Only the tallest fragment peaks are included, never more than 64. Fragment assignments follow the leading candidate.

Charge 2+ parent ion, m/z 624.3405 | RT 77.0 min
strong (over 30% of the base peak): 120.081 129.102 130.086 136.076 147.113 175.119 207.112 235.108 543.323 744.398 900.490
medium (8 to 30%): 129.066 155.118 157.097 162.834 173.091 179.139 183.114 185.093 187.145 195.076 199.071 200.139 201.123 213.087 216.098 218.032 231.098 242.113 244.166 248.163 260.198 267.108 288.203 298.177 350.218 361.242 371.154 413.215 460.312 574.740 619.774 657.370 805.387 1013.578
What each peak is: 175.119 = y1, 288.203 = y2, 543.323 = y5, 657.370 = y6, 744.398 = y7, 900.490 = y9, 1013.578 = y10, 235.108 = b2, 207.112 = a2, 136.076 = imm(Y)
Top hit: YALGVSNPSALR (secure)
Modified residues: none | Elemental formula: C55H90N16O17 | Monoisotopic mass: 1246.6670 Da | Precursor error: -0.4 ppm | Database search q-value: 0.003 | Source protein: AAA ATPase cdc48 (25d9-4, Q876M7) | Order not fixed by the main ion series: Y1-A2, G4-V5, P8-A10

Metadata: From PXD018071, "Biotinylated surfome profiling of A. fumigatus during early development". Origin (species): Aspergillus fumigatus CEA10. Conditions of this sample: strain: CEA10; extract: SDS buffer extract. Protease for the digest: trypsin. These spectra were measured on Q Exactive HF.